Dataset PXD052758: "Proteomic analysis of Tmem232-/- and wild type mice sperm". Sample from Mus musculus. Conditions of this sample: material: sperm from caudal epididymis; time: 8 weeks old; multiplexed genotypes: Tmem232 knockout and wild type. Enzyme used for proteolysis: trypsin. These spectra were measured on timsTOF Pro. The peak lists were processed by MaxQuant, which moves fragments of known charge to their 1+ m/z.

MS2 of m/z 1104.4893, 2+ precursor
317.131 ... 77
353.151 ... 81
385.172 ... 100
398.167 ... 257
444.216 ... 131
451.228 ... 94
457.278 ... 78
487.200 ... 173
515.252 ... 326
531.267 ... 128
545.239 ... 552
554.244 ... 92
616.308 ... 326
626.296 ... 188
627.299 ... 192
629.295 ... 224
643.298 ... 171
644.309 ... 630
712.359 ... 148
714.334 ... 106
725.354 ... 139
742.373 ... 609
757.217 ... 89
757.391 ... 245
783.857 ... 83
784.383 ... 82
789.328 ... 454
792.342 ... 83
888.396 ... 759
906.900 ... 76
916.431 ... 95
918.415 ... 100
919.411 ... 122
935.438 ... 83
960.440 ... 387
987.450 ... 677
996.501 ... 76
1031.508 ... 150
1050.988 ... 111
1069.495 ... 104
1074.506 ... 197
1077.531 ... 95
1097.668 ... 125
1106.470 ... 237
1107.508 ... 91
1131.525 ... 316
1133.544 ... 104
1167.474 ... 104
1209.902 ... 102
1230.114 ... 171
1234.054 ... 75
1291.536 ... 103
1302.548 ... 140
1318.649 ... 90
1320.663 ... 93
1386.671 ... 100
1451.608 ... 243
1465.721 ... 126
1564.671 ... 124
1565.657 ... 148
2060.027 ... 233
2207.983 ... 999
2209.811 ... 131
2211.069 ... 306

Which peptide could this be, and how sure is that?
SFYFVLC[Carbamidomethyl]C[Carbamidomethyl]GSVVC[Carbamidomethyl]NEGGPR
Match probability: 0.99

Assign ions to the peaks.
398.17  b3
515.25  y5
545.24  b4
616.31  a5
626.30  b5-H2O
629.30  y6
644.31  b5
757.39  b6
789.33  y7
888.40  y8
987.45  y9
1074.51  y10
1131.53  y11
1291.54  y12
1302.55  b11-H2O
1451.61  y13
1564.67  y14

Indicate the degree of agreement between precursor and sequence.
Error in ppm: +1.9 (calculated m/z 1104.4872).

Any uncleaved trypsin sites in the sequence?
No.